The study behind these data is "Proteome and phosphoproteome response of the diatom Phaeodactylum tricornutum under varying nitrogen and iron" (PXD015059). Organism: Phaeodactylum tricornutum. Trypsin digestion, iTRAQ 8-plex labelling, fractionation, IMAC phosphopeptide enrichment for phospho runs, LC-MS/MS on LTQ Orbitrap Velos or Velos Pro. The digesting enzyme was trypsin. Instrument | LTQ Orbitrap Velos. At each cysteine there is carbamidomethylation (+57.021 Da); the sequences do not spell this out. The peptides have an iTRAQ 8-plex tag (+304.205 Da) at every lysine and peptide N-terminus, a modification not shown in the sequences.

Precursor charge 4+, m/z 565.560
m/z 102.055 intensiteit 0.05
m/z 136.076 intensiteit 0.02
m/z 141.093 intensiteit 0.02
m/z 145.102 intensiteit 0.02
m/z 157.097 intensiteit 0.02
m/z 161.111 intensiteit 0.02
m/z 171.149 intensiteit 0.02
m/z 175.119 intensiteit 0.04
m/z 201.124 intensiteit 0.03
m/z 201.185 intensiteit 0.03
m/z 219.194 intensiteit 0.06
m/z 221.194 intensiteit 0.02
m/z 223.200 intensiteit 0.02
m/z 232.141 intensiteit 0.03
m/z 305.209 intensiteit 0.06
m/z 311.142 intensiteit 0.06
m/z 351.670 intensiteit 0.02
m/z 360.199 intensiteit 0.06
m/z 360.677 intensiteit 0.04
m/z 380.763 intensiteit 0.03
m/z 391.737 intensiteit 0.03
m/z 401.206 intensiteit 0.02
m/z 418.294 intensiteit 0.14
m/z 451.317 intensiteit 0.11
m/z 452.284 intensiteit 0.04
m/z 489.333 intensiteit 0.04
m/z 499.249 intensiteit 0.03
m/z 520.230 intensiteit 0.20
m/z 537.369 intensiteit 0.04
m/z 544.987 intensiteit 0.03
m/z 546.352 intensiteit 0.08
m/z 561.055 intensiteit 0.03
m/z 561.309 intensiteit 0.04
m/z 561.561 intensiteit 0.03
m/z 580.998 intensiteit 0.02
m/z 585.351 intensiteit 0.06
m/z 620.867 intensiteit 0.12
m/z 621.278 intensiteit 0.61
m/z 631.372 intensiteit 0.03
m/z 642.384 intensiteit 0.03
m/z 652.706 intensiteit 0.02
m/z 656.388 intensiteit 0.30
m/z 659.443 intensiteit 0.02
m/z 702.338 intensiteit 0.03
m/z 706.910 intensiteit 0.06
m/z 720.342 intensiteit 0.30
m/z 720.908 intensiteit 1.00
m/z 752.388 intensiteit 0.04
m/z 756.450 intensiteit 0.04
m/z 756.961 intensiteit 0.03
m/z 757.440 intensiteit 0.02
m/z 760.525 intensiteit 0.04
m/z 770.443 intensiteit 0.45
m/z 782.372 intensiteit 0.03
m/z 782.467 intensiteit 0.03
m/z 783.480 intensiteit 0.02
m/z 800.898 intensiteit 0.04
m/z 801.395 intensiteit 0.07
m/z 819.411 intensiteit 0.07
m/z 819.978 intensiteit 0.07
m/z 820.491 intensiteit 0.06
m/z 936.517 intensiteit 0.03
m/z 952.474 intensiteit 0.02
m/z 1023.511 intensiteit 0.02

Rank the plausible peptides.
IAGIAARPDAAEVVTCQGR, probability 99%

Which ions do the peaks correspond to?
102.055 = immonium E, 175.119 = y1, 201.124 = internal-VT, 232.141 = y2, 311.142 = y5^2, 351.670 = y6-18^2, 360.199 = y3, 360.677 = y6^2, 401.206 = y7-18^2, 418.294 = b1, 489.333 = b2, 520.230 = y4, 546.352 = b3, 561.055 = p-18^4, 561.309 = p-17^4, 561.561 = p-17^4 isotope, 585.351 = b9^2, 620.867 = b10^2, 621.278 = y5, 656.388 = b11^2, 659.443 = b4, 702.338 = y6-18, 720.342 = y6, 720.908 = b12^2, 770.443 = b13^2, 800.898 = y15^2, 801.395 = y7-18, 819.411 = y7, 819.978 = b14^2

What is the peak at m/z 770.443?
At m/z 770.443: b13^2, corresponding to the first 13 residues (IAGIAARPDAAEV), charge 2+.

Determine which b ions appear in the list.
b1, b2, b3, b4, b9, b10, b11, b12, b13 and b14.

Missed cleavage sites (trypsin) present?
No.

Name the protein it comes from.
Coatomer subunit zeta (PTTT1_LOCUS42870, A0A8J9SEQ5), residues 49 to 67.